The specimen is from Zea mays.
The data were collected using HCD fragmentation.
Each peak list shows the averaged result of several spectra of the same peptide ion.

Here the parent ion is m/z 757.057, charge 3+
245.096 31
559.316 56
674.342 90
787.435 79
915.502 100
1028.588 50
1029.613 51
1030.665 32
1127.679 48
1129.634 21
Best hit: EVEDLEAGGIQ[Deamidated]VIQIDEAALR
Est. probability: 90%
Molecular formula: C97H161N25O37
Monoisotopic mass: 2268.1485 Da
Bond coverage: 6 of 20
Order taken from the database: E1-Q11, E17-R21
Fragment annotation: 559.316 = y5; 674.342 = y6; 787.435 = y7; 915.502 = y8; 1028.588 = y9; 1127.679 = y10